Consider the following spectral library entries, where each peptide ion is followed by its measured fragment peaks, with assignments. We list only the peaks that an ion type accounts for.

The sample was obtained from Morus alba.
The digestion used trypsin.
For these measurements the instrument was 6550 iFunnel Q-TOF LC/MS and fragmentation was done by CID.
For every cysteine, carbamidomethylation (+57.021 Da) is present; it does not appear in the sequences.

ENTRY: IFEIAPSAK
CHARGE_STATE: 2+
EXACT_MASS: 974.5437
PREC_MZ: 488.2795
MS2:
#1 [70.065, 0.197] <immonium P>
#2 [86.097, 0.999] <immonium L/I>
#3 [120.081, 0.269] <immonium F>
#4 [233.165, 0.916] <a(2)>
#5 [261.159, 1.000] <b(2)>
#6 [384.223, 0.110] <y(4)-H2O>
#7 [390.201, 0.107] <b(3)>
#8 [402.231, 0.163] <y(4)>
#9 [431.738, 0.191] <y(8)(2+)>
#10 [473.275, 0.393] <y(5)>
#11 [479.269, 0.065] <precursor-H2O(2+)>
#12 [503.285, 0.119] <b(4)>
#13 [586.358, 0.200] <y(6)>
#14 [715.399, 0.578] <y(7)>
#15 [862.461, 0.184] <y(8)>
Certainty: probable, 95%